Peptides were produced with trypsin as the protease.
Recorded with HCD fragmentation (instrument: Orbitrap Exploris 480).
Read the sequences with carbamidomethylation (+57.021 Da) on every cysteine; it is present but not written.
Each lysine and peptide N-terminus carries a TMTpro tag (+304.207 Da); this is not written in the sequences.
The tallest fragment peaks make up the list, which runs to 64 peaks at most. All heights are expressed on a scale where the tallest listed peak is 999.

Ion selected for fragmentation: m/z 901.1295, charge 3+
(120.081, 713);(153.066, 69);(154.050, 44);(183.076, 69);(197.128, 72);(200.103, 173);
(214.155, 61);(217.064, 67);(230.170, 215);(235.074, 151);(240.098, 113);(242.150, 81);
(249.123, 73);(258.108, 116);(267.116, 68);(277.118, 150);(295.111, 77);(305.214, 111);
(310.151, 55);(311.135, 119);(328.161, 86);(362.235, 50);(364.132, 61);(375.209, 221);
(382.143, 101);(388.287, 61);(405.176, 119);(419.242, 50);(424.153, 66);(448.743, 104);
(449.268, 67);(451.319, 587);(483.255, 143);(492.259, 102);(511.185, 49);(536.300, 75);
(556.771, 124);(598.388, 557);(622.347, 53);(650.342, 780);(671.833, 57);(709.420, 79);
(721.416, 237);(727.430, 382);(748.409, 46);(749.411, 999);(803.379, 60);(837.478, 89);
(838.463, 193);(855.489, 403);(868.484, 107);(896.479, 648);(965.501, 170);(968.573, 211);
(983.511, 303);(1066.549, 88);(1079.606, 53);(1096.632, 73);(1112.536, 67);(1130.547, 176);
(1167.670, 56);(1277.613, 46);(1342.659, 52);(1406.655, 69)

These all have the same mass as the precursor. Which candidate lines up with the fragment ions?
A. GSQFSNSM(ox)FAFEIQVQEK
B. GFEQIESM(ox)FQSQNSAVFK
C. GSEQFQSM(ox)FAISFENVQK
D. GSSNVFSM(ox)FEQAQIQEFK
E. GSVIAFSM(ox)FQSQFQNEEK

D - GSSNVFSM(ox)FEQAQIQEFK. Tally of matched b and y ions: 3 for A, 3 for B, 3 for C, 17 for D and 3 for E.

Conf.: 99%
Peak identities: 120.081 immonium F; 200.103 int QA; 214.155 int QI-CO; 217.064 int SM(ox)-H2O; 235.074 int SM(ox); 240.098 int EQ-H2O; 242.150 int QI; 249.123 int FE-CO; 258.108 int EQ; 267.116 int M(ox)F-CO; 277.118 int FE; 295.111 int M(ox)F; 305.214 tag ion; 328.161 int QAQ; 362.235 b1+; 364.132 int FSM(ox)-H2O; 382.143 int FSM(ox); 405.176 int FEQ; 419.242 y4-H2O++; 424.153 int M(ox)FE; 449.268 b2+; 451.319 y1+; 511.185 int SM(ox)FE; 536.300 b3+; 598.388 y2+; 622.347 a4+; 650.342 b4+; 709.420 y3-H2O+; 721.416 a5+; 727.430 y3+; 749.411 b5+; 837.478 y4-H2O+; 838.463 y4-NH3+; 855.489 y4+; 868.484 a6+; 896.479 b6+; 965.501 b7-H2O+; 968.573 y5+; 983.511 b7+; 1066.549 b8-CH4SO+; 1079.606 y6-NH3+; 1096.632 y6+; 1112.536 b8-H2O+; 1130.547 b8+; 1167.670 y7+; 1277.613 b9+; 1342.659 b10-CH4SO+; 1406.655 b10+